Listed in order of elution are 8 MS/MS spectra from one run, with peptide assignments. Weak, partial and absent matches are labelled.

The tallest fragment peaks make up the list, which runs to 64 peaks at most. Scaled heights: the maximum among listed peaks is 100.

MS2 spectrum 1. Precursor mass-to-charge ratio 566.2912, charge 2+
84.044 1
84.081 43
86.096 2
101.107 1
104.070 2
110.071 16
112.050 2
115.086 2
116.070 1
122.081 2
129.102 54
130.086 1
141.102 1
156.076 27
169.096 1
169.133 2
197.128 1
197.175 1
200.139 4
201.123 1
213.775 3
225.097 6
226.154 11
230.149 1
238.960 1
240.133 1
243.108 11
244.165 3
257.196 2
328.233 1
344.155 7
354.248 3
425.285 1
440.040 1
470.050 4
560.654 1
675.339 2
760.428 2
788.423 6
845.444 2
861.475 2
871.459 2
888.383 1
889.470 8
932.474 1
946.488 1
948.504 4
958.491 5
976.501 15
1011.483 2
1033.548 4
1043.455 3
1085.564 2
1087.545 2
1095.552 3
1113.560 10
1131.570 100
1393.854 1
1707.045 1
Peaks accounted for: Q-NH3 immonium = 84.044 | L/I immonium = 86.096 | H immonium = 110.071 | y1 = 156.076 | y2-H2O = 225.097 | y2 = 243.108 | y3 = 344.155 | b6 = 675.339 | a7 = 760.428 | b7 = 788.423 | a8 = 861.475 | b8-H2O = 871.459 | b8 = 889.470 | a9 = 948.504 | b9-H2O = 958.491 | b9 = 976.501 | p = 1131.570
Proposed peptide: STRQTTITSH
P(correct): 0.90
PTMs: none
Explained intensity: 53%
Order not fixed by the main ion series: S1-T6

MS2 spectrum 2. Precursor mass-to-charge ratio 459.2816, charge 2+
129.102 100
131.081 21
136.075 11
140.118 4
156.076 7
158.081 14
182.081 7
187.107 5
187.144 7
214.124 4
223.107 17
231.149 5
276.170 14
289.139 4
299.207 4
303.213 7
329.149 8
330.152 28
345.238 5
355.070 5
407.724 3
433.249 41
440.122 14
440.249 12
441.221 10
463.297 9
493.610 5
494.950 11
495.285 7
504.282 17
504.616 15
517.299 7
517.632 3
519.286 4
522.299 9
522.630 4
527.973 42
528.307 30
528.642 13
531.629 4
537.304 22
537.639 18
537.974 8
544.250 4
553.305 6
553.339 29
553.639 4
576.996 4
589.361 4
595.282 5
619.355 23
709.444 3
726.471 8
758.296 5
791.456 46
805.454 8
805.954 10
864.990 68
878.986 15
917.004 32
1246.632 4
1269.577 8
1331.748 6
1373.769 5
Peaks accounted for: y1 = 156.076 | b3 = 299.207 | y5 = 522.299 | y6 = 619.355
Proposed peptide: KAVPPGLVH
P(correct): 0.50

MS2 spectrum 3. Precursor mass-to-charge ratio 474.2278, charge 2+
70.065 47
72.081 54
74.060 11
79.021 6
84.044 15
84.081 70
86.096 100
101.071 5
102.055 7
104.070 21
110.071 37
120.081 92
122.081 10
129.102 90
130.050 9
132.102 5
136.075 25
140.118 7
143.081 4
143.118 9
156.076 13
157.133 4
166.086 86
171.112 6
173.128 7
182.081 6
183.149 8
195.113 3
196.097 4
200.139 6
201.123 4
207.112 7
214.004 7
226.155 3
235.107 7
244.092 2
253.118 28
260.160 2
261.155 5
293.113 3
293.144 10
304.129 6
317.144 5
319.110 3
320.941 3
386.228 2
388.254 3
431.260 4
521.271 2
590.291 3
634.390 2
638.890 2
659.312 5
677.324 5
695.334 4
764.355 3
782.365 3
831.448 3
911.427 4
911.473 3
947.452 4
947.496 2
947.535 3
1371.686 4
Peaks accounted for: K-NH3 immonium = 84.081 | F immonium = 120.081 | y1 = 166.086 | b2 = 200.139 | y2-H2O = 235.107 | y2 = 253.118 | b5 = 521.271 | b6-H2O = 590.291 | b7-H2O = 677.324 | b7 = 695.334 | b8-H2O = 764.355 | b8 = 782.365
Proposed peptide: KAFSSSSSF
P(correct): 0.99
PTMs: none
Explained intensity: 33%
Order not fixed by the main ion series: K1-A2, F3-S5

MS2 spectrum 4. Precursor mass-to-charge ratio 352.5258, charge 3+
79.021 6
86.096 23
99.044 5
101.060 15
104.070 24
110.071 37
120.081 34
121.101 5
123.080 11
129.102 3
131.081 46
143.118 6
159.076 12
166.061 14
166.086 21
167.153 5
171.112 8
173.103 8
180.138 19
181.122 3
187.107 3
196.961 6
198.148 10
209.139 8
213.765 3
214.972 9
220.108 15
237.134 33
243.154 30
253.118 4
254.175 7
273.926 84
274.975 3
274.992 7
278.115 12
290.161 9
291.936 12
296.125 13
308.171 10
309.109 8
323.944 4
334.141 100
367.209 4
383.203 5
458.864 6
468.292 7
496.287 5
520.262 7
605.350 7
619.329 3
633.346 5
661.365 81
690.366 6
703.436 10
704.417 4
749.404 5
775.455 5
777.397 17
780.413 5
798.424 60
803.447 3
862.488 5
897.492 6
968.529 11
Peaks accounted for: L/I immonium = 86.096 | H immonium = 110.071 | F immonium = 120.081 | a2 = 131.081 | b2 = 159.076 | y1 = 166.086 | int. AVH = 308.171 | int. PRE = 383.203 | int. PREI = 496.287 | int. HPRE = 520.262 | y5 = 661.365 | a7 = 749.404 | b7 = 777.397 | y6-H2O = 780.413 | y6 = 798.424 | y7 = 897.492 | y8 = 968.529
Proposed peptide: SAVHPREIF
P(correct): 0.99
PTMs: none
Explained intensity: 40%
Order not fixed by the main ion series: P5-E7

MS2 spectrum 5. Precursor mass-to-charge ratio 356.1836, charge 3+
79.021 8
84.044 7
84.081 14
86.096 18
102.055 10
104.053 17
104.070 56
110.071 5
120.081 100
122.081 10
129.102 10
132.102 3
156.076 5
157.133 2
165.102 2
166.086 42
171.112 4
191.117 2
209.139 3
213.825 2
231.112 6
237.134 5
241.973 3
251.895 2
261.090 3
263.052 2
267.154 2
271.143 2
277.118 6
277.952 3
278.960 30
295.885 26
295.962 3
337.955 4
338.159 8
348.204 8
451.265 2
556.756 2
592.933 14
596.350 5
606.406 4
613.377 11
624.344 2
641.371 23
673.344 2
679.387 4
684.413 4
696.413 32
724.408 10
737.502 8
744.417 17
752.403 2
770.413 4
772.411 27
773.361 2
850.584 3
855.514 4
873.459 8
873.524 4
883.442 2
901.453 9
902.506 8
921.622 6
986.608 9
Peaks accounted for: E-H2O immonium = 84.044 | K-NH3 immonium = 84.081 | E immonium = 102.055 | M immonium = 104.053 | F immonium = 120.081 | y1 = 166.086 | y2-H2O = 277.118 | a6 = 613.377 | b6-NH3 = 624.344 | b6 = 641.371 | a7 = 744.417 | b7 = 772.411 | a8 = 873.459 | b8-H2O = 883.442 | b8 = 901.453
Proposed peptide: KAREGVMEF
P(correct): 0.90
PTMs: none
Explained intensity: 45%
Order not fixed by the main ion series: K1-V6

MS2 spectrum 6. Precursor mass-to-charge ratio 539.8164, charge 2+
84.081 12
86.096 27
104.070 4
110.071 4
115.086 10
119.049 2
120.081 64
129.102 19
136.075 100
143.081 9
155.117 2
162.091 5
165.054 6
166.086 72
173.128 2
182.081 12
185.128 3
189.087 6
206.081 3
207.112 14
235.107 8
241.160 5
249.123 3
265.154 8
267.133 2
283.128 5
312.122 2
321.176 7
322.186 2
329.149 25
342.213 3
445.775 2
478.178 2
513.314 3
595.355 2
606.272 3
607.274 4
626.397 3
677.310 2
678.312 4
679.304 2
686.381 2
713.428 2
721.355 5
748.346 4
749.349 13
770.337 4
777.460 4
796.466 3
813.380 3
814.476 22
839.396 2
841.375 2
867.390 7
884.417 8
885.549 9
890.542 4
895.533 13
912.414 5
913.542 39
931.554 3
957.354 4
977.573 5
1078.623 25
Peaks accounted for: K-NH3 immonium = 84.081 | L/I immonium = 86.096 | F immonium = 120.081 | y1 = 166.086 | b2 = 189.087 | y2 = 265.154 | y7^2 = 445.775 | int. DRLK = 513.314 | b6 = 686.381 | y6 = 777.460 | b7-H2O = 796.466 | b7 = 814.476 | a8 = 885.549 | y7 = 890.542 | b8-H2O = 895.533 | b8 = 913.542 | y8 = 977.573 | p = 1078.623
Proposed peptide: TSIDRLKVF
P(correct): 0.99
PTMs: none
Explained intensity: 48%
Order not fixed by the main ion series: D4-L6

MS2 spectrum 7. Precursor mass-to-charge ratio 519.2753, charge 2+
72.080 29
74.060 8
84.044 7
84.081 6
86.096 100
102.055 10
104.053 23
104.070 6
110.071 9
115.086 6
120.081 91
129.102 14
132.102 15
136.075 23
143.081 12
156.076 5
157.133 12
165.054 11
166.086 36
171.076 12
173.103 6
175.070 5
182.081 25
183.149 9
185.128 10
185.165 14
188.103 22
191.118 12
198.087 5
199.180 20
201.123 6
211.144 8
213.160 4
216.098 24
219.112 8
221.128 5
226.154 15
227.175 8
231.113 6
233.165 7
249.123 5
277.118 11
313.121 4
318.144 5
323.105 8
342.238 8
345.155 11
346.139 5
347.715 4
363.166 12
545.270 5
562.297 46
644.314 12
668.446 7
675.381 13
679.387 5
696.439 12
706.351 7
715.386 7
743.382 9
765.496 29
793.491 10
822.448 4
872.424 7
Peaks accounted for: T immonium = 74.060 | K-NH3 immonium = 84.081 | L/I immonium = 86.096 | F immonium = 120.081 | y1 = 166.086 | int. LP-CO = 183.149 | a2 = 188.103 | b2-H2O = 198.087 | int. LP = 211.144 | b2 = 216.098 | int. TF-CO = 221.128 | int. PK = 226.154 | int. TF-H2O = 231.113 | int. TF = 249.123 | b3-H2O = 345.155 | b3-NH3 = 346.139 | b3 = 363.166 | y5-NH3 = 545.270 | y5 = 562.297 | y6 = 675.381 | y7 = 822.448
Proposed peptide: NTFLPKNGF
P(correct): 0.99
PTMs: none
Explained intensity: 49%
Order not fixed by the main ion series: N1-T2, P5-G8

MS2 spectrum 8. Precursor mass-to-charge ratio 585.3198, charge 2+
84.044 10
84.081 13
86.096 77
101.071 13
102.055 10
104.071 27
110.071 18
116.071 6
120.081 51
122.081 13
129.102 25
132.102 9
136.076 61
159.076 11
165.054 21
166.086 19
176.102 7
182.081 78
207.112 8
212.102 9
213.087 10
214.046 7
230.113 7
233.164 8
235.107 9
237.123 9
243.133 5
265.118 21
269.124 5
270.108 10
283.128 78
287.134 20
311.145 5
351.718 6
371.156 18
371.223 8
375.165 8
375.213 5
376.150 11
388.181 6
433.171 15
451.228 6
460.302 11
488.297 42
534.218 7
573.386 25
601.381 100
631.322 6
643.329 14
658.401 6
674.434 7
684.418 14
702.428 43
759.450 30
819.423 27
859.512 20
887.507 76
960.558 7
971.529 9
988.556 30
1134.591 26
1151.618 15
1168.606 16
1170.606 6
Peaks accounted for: Q-NH3 immonium = 84.044 | L/I immonium = 86.096 | Q immonium = 101.071 | F immonium = 120.081 | Y immonium = 136.076 | int. TG = 159.076 | y1 = 182.081 | int. QT-H2O = 212.102 | int. QT = 230.113 | y2-H2O = 265.118 | int. TGQ-H2O = 269.124 | y2 = 283.128 | int. TGQ = 287.134 | b6^2 = 351.718 | b7-H2O^2 = 371.223 | b3 = 375.213 | int. TGQT = 388.181 | a4 = 460.302 | b4 = 488.297 | a5 = 573.386 | b5 = 601.381 | a6 = 674.434 | b6-H2O = 684.418 | b6 = 702.428 | b7 = 759.450 | a8 = 859.512 | b8 = 887.507 | a9 = 960.558 | b9-NH3 = 971.529 | b9 = 988.556
Proposed peptide: RAFIITGQTY
P(correct): 0.99
PTMs: none
Explained intensity: 68%
Order not fixed by the main ion series: R1-F3

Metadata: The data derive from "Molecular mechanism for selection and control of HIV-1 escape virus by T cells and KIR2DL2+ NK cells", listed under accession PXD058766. Organisms in this study: Homo sapiens and Human immunodeficiency virus 1. Sample conditions: strain: CD4.221-C*12:02; material: B lymphoblastoid cells; treatment: HIV-1 NL4-3 infection; genotype: virus wild type; time: 3 days post infection; extract: HLA class I peptides (W6/32 immunoprecipitation); fraction: odd fraction pool. Digestion protocol: none (no protease). The spectra were recorded on Q Exactive HF.